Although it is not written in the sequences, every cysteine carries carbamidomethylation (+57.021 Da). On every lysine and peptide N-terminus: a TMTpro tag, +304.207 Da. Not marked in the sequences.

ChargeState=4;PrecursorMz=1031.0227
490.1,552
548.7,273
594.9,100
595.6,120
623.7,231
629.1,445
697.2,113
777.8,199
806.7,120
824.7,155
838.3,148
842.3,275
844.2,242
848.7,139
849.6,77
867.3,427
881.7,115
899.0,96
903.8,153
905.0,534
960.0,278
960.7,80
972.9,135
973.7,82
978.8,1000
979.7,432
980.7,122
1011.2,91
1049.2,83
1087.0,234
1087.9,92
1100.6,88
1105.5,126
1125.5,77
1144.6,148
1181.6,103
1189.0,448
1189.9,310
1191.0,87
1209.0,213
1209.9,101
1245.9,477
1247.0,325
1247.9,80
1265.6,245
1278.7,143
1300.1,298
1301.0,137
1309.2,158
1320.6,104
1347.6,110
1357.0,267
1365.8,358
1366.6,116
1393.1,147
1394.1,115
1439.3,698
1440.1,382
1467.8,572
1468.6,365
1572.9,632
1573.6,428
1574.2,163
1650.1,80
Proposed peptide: LLHGDAANCPSLENM(+15.99)DLDELSLFGPLPGPGPALVDR
Certainty: 90%
Also possible: none
Mods: oxidation on M15; Calculated mass: 4120.0570 Da; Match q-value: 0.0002; Observed mass: 4120.062 Da; Order not shown by the fragments: L1-C9, P10-L12, N14-M15, D16-L17, D18-E19, L20-L22, P25-L26, P29-R36
Labelled peaks: y_8 = 824.7, y_9 +G = 881.7, y_10 +P = 978.8, y_10^2 = 490.1, y_12 +PL = 1189.0, y_13 +G = 1245.9, y_13^2 = 623.7, y_14 +F = 1393.1, y_14^2 = 697.2, b_9^2 = 629.1, b_12^2 +PSL = 777.8, b_13^2 +E = 842.3, b_15^2 +NM(+15.99) = 972.9, b_17^2 +DL = 1087.0, b_19^2 +DE = 1209.0, y_8-H2O = 806.7, y_10-H2O = 960.7, y_10 iso1 = 979.7, y_12 iso1 = 1189.9, y_13 iso1 = 1247.0, y_14 iso1 = 1394.1

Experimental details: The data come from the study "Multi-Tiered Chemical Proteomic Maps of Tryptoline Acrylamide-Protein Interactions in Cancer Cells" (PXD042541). Sample species: Homo sapiens. Conditions of this sample: strain: Ramos; material: cells. The proteins had been digested by trypsin. Frag. method: CID. Fragment masses are of low resolution, good to about 0.5 m/z.